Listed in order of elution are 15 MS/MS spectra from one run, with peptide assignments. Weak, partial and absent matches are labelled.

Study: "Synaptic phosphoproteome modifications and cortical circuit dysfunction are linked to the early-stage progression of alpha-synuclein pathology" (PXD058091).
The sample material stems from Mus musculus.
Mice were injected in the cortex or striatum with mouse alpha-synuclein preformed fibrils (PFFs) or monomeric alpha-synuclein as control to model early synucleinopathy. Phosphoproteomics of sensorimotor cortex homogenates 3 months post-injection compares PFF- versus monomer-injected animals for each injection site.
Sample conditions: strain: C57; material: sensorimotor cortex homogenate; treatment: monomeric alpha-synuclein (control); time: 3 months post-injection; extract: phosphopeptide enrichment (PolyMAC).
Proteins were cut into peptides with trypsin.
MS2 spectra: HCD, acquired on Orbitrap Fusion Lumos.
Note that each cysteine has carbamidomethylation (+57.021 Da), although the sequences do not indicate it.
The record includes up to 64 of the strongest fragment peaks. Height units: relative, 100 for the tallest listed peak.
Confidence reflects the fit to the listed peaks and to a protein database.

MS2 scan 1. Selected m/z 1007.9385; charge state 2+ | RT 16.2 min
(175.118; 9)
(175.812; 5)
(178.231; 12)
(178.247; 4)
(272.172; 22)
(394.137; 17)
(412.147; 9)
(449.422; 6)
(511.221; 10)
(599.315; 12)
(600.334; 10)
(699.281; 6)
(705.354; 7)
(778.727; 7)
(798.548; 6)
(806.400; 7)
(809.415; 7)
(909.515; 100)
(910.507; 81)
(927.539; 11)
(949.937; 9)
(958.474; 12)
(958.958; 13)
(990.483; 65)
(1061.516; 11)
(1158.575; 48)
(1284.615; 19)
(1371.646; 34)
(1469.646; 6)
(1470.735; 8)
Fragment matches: 990.48 (y10) | 1158.58 (y12) | 1371.65 (y15-H3PO4) | 272.17 (y2) | 1284.62 (y14-H3PO4) | 958.96 (parent-H3PO4++) | 1061.52 (y11) | 175.12 (y1) | 1470.74 (y16-H3PO4) | 806.40 (y8) | 705.35 (y7)
Proposed sequence: QGSSSVSGS(+79.97)PAPSTSGTSTPR
Reliability: 95%
PTMs: phosphorylation on S9
Monoisotopic mass: 2013.8641 Da
Bonds covered: 7 of 20
Species: Mus musculus
Precursor neutral mass: 2013.862 Da

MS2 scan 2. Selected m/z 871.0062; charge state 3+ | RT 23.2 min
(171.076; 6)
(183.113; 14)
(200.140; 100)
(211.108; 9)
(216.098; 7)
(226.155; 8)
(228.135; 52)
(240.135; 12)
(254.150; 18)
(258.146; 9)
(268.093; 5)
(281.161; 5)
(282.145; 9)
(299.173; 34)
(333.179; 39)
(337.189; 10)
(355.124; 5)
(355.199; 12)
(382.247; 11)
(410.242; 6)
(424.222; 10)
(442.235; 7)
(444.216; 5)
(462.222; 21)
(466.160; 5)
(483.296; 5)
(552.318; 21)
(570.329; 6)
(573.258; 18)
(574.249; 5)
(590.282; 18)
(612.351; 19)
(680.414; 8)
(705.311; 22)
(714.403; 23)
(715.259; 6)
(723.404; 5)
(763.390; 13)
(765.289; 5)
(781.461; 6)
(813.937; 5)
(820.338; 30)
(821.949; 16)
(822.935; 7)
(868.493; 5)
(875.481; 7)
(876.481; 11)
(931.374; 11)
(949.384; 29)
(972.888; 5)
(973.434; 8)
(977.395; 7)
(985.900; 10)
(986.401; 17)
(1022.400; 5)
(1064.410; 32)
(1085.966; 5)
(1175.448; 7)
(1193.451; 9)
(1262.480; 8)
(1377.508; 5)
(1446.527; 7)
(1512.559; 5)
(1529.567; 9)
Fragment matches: 200.14 (a2) | 228.14 (b2) | 333.18 (y3) | 299.17 (b3) | 1064.41 (y9) | 820.34 (y7) | 949.38 (y8) | 705.31 (y6) | 462.22 (y4) | 590.28 (y5) | 254.15 (b5-NH3++) | 573.26 (y5-NH3) | 355.20 (int(PGVT)) | 382.25 (int(KPGV)) | 931.37 (y8-H2O) | 282.15 (b3-NH3) | 1193.45 (y10) | 258.15 (y2-H2O) | 211.11 (b2-NH3) | 680.41 (b7) | 1262.48 (y11-H3PO4) | 226.16 (int(KP)) | 442.24 (int(PGVTS)) | 1175.45 (y10-H2O) | 781.46 (b8) | 410.24 (b4-NH3) | 1377.51 (y12-H3PO4) | 281.16 (b3-H2O) | 444.22 (y4-H2O) | 868.49 (b9)
Proposed sequence: NLAKPGVTSTS(+79.97)DS(+79.97)EDEDDQEGEK
Reliability: 50%
Could also be: NLAKPGVTST(+79.97)SDS(+79.97)EDEDDQEGEK (30%); NLAKPGVTST(+79.97)S(+79.97)DSEDEDDQEGEK (10%); NLAKPGVTS(+79.97)TSDS(+79.97)EDEDDQEGEK (5%)
Species: Mus musculus
Precursor neutral mass: 2609.997 Da

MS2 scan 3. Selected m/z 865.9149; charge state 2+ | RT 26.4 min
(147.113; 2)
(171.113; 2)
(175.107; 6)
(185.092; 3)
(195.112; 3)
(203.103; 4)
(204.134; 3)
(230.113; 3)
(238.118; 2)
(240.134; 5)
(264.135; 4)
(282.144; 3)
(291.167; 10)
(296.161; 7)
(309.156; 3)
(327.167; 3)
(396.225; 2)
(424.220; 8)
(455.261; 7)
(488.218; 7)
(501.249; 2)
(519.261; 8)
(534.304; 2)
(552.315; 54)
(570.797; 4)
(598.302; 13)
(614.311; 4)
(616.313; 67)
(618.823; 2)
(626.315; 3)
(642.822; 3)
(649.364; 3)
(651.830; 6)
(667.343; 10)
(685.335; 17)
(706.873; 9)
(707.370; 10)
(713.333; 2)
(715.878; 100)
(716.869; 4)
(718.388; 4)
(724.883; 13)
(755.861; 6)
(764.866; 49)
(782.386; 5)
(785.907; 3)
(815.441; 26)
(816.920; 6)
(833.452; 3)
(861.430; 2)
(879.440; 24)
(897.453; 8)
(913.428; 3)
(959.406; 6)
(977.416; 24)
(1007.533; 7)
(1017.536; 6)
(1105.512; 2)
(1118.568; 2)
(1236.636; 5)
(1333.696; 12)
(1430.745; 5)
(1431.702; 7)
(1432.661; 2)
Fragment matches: 715.88 (y14-H3PO4++) | 616.31 (y6) | 552.32 (int(PPTQK)) | 764.87 (y14++) | 879.44 (y9-H3PO4) | 977.42 (y9) | 685.34 (y7-H3PO4) | 598.30 (y6-H2O) | 1333.70 (y13-H3PO4) | 291.17 (y3) | 519.26 (y5) | 424.22 (int(PPTQ)) | 296.16 (int(TPP)) | 455.26 (int(PTQK)) | 1007.53 (y10-H3PO4) | 816.92 (parent-H3PO4++) | 755.86 (y14-H2O++) | 959.41 (y9-H2O) | 1017.54 (b10-H3PO4) | 175.11 (a2) | 1236.64 (y12-H3PO4) | 782.39 (y8-H3PO4) | 1430.75 (y14-H3PO4) | 203.10 (b2) | 282.14 (b3-H2O) | 327.17 (int(PTQ)) | 309.16 (int(PTQ-H2O)) | 626.32 (b6) | 195.11 (int(PP)) | 204.13 (y2) | 230.11 (int(TQ)) | 649.36 (int(PPTQKP)) | 185.09 (b2-H2O) | 833.45 (b8-H2O) | 1105.51 (y10) | 618.82 (y12-H3PO4++) | 501.25 (y5-H2O) | 147.11 (y1)
Proposed sequence: TTPPTQKPPS(+79.97)PPMSGK
Reliability: 99%
PTMs: phosphorylation on S10
Monoisotopic mass: 1729.8110 Da
Bonds covered: 8 of 15
Species: Mus musculus
Precursor neutral mass: 1729.815 Da

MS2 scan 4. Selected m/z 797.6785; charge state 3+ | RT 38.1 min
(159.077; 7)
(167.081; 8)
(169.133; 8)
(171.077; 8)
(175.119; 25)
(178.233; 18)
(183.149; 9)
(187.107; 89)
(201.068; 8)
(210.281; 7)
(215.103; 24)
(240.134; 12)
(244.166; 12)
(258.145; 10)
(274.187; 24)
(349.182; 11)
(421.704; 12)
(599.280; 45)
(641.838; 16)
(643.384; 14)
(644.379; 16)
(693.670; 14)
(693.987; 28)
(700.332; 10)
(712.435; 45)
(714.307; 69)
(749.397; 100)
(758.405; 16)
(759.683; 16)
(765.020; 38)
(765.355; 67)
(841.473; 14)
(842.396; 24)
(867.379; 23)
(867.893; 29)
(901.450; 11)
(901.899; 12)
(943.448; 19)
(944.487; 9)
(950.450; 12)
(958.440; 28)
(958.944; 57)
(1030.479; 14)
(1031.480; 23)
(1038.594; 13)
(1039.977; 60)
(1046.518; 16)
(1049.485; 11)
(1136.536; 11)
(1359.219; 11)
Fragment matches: 187.11 (a2) | 714.31 (y6) | 765.36 (parent-H3PO4+++ isotope) | 1039.98 (y18-H3PO4++) | 958.94 (y17-H3PO4++ isotope) | 599.28 (y5) | 765.02 (parent-H3PO4+++) | 958.44 (y17-H3PO4++) | 175.12 (y1) | 215.10 (b2) | 842.40 (y7) | 867.38 (y15++) | 943.45 (y8) | 1030.48 (y9) | 901.90 (y16-H3PO4++) | 421.70 (y7++) | 349.18 (y3)
Proposed sequence: DVYLS(+79.97)PRDDGYSTKDSYSSR
Reliability: 99%
PTMs: phosphorylation on S5
Monoisotopic mass: 2390.0064 Da
Bonds covered: 9 of 19
Precursor neutral mass: 2390.014 Da

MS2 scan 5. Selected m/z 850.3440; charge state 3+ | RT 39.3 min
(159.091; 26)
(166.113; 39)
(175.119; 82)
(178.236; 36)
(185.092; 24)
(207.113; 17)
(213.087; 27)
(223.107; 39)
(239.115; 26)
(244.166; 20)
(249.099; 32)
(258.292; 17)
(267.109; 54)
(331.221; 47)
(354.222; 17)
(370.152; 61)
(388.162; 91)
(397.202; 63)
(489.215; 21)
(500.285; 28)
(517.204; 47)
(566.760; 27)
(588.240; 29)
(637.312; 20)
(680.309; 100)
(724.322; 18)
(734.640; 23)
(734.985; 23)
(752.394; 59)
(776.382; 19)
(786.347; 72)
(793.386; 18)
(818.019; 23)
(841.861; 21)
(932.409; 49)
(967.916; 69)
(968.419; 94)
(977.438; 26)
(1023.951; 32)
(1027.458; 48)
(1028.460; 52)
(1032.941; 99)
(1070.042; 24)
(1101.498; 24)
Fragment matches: 680.31 (y12-H3PO4++) | 968.42 (y17-H3PO4++ isotope) | 388.16 (b3) | 175.12 (y1) | 786.35 (y14-H3PO4++) | 967.92 (y17-H3PO4++) | 397.20 (y6++) | 370.15 (b3-H2O) | 267.11 (int(HE)) | 932.41 (y16-H3PO4++) | 331.22 (y2) | 517.20 (b4) | 166.11 (y2++) | 223.11 (a2) | 249.10 (int(HE-H2O)) | 588.24 (b5) | 213.09 (int(PD)) | 239.12 (int(HE-CO)) | 185.09 (int(PS)) | 793.39 (y6)
Proposed sequence: SYHEAYEPDYGGGYS(+79.97)PSYDRR
Reliability: 90%
PTMs: phosphorylation on S15
Monoisotopic mass: 2547.9969 Da
Bonds covered: 6 of 20
Species: Mus musculus
Precursor neutral mass: 2548.010 Da

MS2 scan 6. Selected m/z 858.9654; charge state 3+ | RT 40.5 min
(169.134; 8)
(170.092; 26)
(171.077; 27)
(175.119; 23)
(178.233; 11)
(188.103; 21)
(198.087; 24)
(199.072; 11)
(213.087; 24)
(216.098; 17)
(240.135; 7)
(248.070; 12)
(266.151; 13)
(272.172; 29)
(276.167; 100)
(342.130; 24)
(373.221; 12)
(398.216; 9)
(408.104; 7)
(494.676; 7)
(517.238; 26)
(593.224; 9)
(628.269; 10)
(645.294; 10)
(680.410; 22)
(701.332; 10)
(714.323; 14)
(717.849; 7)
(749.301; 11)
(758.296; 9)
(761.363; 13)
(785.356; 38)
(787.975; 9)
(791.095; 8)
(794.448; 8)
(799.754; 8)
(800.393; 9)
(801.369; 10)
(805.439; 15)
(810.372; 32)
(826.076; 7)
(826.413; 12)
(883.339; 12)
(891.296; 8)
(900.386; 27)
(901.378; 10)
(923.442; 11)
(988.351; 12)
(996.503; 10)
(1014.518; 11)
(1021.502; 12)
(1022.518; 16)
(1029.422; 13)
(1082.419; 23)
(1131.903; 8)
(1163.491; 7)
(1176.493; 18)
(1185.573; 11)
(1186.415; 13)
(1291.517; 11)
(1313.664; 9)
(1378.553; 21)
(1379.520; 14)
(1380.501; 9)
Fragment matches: 276.17 (y2) | 517.24 (y5-H3PO4) | 342.13 (int(PDE)) | 198.09 (b2-H2O) | 175.12 (y1) | 188.10 (a2) | 216.10 (b2) | 1186.42 (b10-NH3) | 883.34 (y8-H3PO4) | 199.07 (b2-NH3) | 645.29 (y6-H3PO4) | 593.22 (b10-H2O++)
Proposed sequence: QSPDEFCHSDFEDAS(+79.97)QGS(+79.97)DTR
Reliability: 90%
PTMs: phosphorylation on S15 and phosphorylation on S18
Monoisotopic mass: 2573.8680 Da
Bonds covered: 3 of 20
Species: Mus musculus
Precursor neutral mass: 2573.874 Da

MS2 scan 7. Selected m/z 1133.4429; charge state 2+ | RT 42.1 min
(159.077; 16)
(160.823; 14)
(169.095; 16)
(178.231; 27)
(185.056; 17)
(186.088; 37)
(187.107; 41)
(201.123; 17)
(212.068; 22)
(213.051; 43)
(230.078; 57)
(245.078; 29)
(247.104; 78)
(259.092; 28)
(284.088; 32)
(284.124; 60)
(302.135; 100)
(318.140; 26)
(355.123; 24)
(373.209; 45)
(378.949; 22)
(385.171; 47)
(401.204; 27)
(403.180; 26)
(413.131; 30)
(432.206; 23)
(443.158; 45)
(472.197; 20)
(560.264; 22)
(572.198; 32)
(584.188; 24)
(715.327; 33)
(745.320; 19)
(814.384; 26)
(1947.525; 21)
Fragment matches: 302.14 (b3) | 247.10 (y2) | 284.12 (b3-H2O) | 230.08 (y2-NH3) | 373.21 (a4) | 187.11 (b2) | 186.09 (int(AN)) | 715.33 (b8-H3PO4) | 245.08 (int(DE)) | 259.09 (int(EE)) | 401.20 (b4) | 403.18 (int(SDVT)) | 318.14 (y3) | 814.38 (b9-H3PO4) | 201.12 (int(VT)) | 169.10 (b2-H2O)
Proposed sequence: VSDVTSS(+79.97)GVQSFDEEEGDANN
Reliability: 30%
Could also be: VSDVTS(+79.97)SGVQSFDEEEGDANN (25%); VSDVTSSGVQS(+79.97)FDEEEGDANN (20%); VSDVT(+79.97)SSGVQSFDEEEGDANN (5%)
Species: Mus musculus
Precursor neutral mass: 2264.871 Da

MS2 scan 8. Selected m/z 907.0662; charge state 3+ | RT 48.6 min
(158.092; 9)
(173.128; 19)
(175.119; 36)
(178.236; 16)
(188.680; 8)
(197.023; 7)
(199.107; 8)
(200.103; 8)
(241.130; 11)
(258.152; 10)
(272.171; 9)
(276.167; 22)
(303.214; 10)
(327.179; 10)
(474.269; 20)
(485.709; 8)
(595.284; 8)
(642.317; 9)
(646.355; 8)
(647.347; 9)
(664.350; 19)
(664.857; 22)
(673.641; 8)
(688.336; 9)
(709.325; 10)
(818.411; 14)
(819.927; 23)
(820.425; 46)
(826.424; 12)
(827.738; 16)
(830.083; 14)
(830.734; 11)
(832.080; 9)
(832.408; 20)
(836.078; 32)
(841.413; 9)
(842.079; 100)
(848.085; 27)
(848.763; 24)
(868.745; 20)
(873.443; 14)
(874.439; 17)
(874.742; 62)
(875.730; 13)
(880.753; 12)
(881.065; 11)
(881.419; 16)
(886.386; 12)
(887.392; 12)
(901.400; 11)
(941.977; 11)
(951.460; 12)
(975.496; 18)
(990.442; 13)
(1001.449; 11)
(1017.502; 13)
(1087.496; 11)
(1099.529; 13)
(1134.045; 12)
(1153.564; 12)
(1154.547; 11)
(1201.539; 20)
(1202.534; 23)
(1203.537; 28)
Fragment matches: 175.12 (y1) | 819.93 (y15++) | 664.86 (y12++ isotope) | 276.17 (y2) | 474.27 (y4) | 832.41 (y8) | 664.35 (y12++) | 990.44 (y18++) | 1153.56 (y11-H2O) | 901.40 (parent-NH3+++) | 1154.55 (y11-NH3) | 241.13 (b2-NH3) | 327.18 (b3-H3PO4) | 258.15 (b2) | 158.09 (y1-NH3)
Proposed sequence: TRS(+79.97)WESSS(+79.97)PVDRPELEAASPTTR
Reliability: 50%
Could also be: TRS(+79.97)WES(+79.97)SSPVDRPELEAASPTTR (10%); TRS(+79.97)WESS(+79.97)SPVDRPELEAASPTTR (5%); TRSWES(+79.97)SS(+79.97)PVDRPELEAASPTTR (5%)
Precursor neutral mass: 2718.177 Da

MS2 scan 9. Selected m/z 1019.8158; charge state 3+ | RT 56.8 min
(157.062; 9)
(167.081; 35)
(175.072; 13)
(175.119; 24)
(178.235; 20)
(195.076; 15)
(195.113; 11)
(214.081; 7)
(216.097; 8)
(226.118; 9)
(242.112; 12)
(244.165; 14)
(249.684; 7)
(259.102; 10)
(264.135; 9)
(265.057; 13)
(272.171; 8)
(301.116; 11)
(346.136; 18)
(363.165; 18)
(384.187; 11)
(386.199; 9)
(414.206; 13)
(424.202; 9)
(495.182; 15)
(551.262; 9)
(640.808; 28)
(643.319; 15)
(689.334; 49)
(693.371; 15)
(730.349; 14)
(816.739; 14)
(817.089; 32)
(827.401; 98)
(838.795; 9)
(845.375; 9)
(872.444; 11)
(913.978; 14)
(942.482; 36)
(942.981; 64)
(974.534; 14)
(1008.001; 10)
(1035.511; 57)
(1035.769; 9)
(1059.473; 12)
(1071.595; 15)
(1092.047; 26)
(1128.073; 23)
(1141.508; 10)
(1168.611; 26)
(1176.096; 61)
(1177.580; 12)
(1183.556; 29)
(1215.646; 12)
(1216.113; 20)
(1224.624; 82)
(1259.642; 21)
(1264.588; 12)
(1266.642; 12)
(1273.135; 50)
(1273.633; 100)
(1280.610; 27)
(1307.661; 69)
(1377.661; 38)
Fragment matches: 827.40 (y9) | 1224.62 (y25++) | 1307.66 (y27-H3PO4++) | 942.98 (y19++ isotope) | 1176.10 (y24++) | 1035.51 (y21++) | 689.33 (y14++) | 1377.66 (y14) | 942.48 (y19++) | 1183.56 (y12) | 640.81 (y13++) | 1280.61 (y13) | 1092.05 (y22++) | 175.12 (y1) | 346.14 (b4) | 643.32 (y7) | 730.35 (y8) | 913.98 (y18++) | 175.07 (b2) | 414.21 (y9++) | 265.06 (int(PS(+79.97))) | 242.11 (int(PSG)) | 384.19 (y3-NH3) | 195.11 (int(PP)) | 259.10 (int(SGN)) | 226.12 (int(GAP)) | 551.26 (int(PPPCV)) | 157.06 (b2-H2O) | 214.08 (b3-H2O)
Proposed sequence: SSGNPS(+79.97)PPALGEGPRPVPPPCVPSGGGAPER
Reliability: 99%
PTMs: phosphorylation on S6
Monoisotopic mass: 3056.4175 Da
Bonds covered: 15 of 30
Species: Mus musculus
Precursor neutral mass: 3056.426 Da

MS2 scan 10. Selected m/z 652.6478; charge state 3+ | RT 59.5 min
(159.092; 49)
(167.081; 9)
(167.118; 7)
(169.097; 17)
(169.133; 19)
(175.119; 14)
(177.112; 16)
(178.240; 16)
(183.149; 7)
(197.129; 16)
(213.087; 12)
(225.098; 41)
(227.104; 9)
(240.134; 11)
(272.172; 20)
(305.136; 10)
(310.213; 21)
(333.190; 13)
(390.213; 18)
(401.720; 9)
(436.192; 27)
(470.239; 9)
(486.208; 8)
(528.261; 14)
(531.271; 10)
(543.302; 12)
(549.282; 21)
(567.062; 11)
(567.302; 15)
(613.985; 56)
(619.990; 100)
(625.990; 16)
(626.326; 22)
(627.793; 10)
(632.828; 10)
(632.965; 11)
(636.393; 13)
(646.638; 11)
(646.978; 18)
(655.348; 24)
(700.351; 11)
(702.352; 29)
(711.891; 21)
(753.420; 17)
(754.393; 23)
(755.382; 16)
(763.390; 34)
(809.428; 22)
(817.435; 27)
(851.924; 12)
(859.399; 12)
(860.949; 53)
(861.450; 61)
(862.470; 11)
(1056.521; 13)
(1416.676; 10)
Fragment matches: 619.99 (parent-H3PO4+++) | 861.45 (y16-H3PO4++ isotope) | 860.95 (y16-H3PO4++) | 159.09 (immonium W) | 225.10 (b2) | 763.39 (b15-H3PO4++) | 702.35 (y7) | 436.19 (b4-H3PO4) | 817.44 (y15-H3PO4++) | 655.35 (y12++) | 549.28 (b5-H3PO4) | 711.89 (y13++) | 390.21 (y3) | 646.98 (parent-NH3+++) | 169.10 (int(AP)) | 755.38 (y8-H2O) | 333.19 (y2) | 1056.52 (y10) | 646.64 (parent-H2O+++) | 627.79 (b10++) | 401.72 (b7-H3PO4++)
Proposed sequence: HSQT(+79.97)LPRPWAPGGTGWK
Reliability: 98%
PTMs: phosphorylation on T4
Monoisotopic mass: 1954.9203 Da
Bonds covered: 7 of 16
Species: Mus musculus
Precursor neutral mass: 1954.922 Da

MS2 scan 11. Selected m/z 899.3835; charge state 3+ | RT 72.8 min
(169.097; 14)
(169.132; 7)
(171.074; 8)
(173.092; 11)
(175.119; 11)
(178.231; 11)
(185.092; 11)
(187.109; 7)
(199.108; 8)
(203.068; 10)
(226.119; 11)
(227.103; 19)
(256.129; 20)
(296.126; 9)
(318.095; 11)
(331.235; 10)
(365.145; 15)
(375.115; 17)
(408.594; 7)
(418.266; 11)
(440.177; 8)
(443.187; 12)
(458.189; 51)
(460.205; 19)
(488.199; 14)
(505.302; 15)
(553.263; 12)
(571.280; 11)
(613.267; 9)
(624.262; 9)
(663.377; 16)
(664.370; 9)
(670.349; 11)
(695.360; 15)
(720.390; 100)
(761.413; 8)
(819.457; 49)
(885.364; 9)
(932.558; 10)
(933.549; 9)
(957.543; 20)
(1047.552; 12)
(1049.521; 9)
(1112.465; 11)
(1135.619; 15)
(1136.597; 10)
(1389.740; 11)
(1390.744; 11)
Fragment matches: 720.39 (y8) | 458.19 (int(PGTSD)) | 819.46 (y9) | 256.13 (int(PGT)) | 460.21 (a5) | 227.10 (int(PE)) | 375.12 (b4) | 663.38 (y7) | 505.30 (y5) | 695.36 (y15++) | 488.20 (b5) | 1047.55 (y11) | 1390.74 (y15 isotope) | 1389.74 (y15) | 173.09 (int(TA)) | 318.10 (b3) | 418.27 (y4) | 331.24 (y3) | 203.07 (b2) | 932.56 (y10) | 199.11 (int(PE-CO))
Proposed sequence: SDDGLSTAS(+79.97)S(+79.97)PEPGTSDLVGSASSALK
Reliability: 35%
Could also be: SDDGLST(+79.97)ASS(+79.97)PEPGTSDLVGSASSALK (25%); SDDGLS(+79.97)TASS(+79.97)PEPGTSDLVGSASSALK (25%); SDDGLS(+79.97)TAS(+79.97)SPEPGTSDLVGSASSALK (5%)
Species: Mus musculus
Precursor neutral mass: 2695.129 Da

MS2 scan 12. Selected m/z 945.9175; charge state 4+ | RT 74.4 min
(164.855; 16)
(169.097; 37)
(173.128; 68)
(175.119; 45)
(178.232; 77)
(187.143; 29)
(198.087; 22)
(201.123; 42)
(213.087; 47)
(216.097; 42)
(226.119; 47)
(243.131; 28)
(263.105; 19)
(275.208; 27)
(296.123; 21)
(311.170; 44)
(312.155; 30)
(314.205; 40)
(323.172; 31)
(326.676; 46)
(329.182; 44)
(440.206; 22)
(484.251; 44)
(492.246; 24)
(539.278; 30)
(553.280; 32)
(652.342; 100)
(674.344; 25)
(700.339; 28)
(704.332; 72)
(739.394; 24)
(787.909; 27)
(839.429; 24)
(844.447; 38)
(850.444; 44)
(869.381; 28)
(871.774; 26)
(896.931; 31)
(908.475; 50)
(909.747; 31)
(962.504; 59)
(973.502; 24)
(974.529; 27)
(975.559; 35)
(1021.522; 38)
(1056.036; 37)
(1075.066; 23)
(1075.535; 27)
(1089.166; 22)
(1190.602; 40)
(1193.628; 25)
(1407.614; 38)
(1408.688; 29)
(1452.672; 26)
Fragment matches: 652.34 (y6) | 908.48 (y16++) | 326.68 (y6++) | 175.12 (y1) | 484.25 (y4) | 850.44 (y8) | 1190.60 (y11) | 844.45 (y15++) | 1021.52 (y18++) | 1056.04 (y19-H3PO4++) | 187.14 (a2) | 1075.54 (y10-H2O) | 787.91 (y14++) | 674.34 (b6)
Proposed sequence: TLKESDS(+79.97)AEGDETES(+79.97)PEQLVREPWGPTPAPPDR
Reliability: 60%
Could also be: TLKES(+79.97)DSAEGDETES(+79.97)PEQLVREPWGPTPAPPDR (15%); T(+79.97)LKESDSAEGDETES(+79.97)PEQLVREPWGPTPAPPDR (5%); TLKESDSAEGDET(+79.97)ES(+79.97)PEQLVREPWGPTPAPPDR (5%)
Precursor neutral mass: 3779.641 Da

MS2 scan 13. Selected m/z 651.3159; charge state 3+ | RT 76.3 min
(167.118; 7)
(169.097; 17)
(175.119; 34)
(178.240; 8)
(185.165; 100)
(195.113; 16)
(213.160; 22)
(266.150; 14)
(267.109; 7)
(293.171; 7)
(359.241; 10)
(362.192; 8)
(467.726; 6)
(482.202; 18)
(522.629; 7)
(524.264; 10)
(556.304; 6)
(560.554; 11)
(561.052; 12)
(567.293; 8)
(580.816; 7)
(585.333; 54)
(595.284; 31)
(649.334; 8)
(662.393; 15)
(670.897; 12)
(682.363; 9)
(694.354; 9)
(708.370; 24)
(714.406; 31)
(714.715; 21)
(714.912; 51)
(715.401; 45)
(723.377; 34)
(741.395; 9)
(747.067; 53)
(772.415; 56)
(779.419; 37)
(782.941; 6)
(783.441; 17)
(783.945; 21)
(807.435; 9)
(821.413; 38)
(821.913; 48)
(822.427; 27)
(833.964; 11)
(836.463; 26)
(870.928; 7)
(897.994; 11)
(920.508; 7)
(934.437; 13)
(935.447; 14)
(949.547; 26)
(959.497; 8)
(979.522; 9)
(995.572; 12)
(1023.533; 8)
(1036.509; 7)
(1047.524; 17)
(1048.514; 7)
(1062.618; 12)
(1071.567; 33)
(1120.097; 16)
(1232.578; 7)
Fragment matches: 185.17 (a2) | 585.33 (y5) | 821.91 (y14-H3PO4++ isotope) | 821.41 (y14-H3PO4++) | 175.12 (y1) | 213.16 (b2) | 482.20 (int(SQEH)) | 1047.52 (y9-H3PO4) | 935.45 (y8-H3PO4 isotope) | 934.44 (y8-H3PO4) | 524.26 (y9-H3PO4++) | 359.24 (y3) | 807.44 (b7) | 694.35 (b6) | 649.33 (y11-H3PO4++) | 920.51 (b8) | 870.93 (y15-H3PO4++) | 580.82 (y10-H3PO4++) | 293.17 (y5++) | 467.73 (y8-H3PO4++)
Proposed sequence: LVSQEHLLLS(+79.97)S(+79.97)PEALR
Reliability: 99%
PTMs: phosphorylation on S10 and phosphorylation on S11
Monoisotopic mass: 1950.9217 Da
Bonds covered: 7 of 15
Species: Mus musculus
Precursor neutral mass: 1950.926 Da

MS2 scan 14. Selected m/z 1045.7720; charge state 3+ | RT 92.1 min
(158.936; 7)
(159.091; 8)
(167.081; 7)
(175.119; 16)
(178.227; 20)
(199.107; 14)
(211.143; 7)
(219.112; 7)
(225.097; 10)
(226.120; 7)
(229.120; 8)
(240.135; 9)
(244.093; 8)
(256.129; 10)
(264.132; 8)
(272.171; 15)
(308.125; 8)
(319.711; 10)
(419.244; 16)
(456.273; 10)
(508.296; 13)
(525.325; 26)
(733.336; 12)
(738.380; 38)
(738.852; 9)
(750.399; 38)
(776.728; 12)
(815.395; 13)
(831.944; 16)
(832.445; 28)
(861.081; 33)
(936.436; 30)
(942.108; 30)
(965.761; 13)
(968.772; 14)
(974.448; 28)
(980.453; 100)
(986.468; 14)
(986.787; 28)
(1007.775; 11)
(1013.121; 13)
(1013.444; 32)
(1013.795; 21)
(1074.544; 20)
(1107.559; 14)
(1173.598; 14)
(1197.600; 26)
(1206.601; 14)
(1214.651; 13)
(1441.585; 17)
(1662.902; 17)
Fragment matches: 750.40 (y13++) | 1197.60 (y11-NH3) | 525.33 (y4) | 175.12 (y1) | 272.17 (y2) | 1214.65 (y11) | 508.30 (y4-NH3) | 1013.12 (parent-H3PO4+++) | 319.71 (y5++) | 456.27 (y8++) | 159.09 (immonium W) | 244.09 (b2)
Proposed sequence: DQDS(+79.97)S(+79.97)DDERALEDWVSSETTALPRPR
Reliability: 90%
PTMs: phosphorylation on S4 and phosphorylation on S5
Monoisotopic mass: 3134.2867 Da
Bonds covered: 8 of 25
Species: Mus musculus
Precursor neutral mass: 3134.294 Da

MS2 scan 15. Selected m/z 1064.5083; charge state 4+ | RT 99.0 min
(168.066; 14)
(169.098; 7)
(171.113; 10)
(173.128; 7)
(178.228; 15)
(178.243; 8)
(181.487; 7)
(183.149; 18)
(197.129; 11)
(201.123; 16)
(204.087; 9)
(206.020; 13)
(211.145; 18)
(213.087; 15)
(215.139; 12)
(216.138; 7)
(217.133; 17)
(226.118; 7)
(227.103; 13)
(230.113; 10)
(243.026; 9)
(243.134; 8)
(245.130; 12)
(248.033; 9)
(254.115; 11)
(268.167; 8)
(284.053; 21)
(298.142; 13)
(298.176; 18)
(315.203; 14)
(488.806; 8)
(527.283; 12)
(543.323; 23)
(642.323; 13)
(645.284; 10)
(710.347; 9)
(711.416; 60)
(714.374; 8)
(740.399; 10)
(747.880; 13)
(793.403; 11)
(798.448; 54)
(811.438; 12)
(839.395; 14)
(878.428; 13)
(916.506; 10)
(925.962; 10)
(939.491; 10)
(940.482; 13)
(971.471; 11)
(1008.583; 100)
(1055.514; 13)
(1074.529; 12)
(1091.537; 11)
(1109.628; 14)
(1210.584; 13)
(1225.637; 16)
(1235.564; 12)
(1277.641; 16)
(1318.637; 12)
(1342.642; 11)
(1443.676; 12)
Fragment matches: 1008.58 (y10) | 711.42 (y7) | 798.45 (y8) | 543.32 (y5) | 298.18 (int(PLS)) | 217.13 (a2) | 1277.64 (y25++) | 1109.63 (y11) | 298.14 (int(EPA)) | 940.48 (b9) | 811.44 (b8) | 245.13 (b2) | 740.40 (b7) | 268.17 (int(PGL))
Proposed sequence: FPPGLEVAEQS(+79.97)S(+79.97)GELGPGNEPAAHSLWDLTPLSPAPLASR
Reliability: 35%
Could also be: FPPGLEVAEQSS(+79.97)GELGPGNEPAAHS(+79.97)LWDLTPLSPAPLASR (25%); FPPGLEVAEQS(+79.97)SGELGPGNEPAAHS(+79.97)LWDLTPLSPAPLASR (20%)
Species: Mus musculus
Precursor neutral mass: 4254.004 Da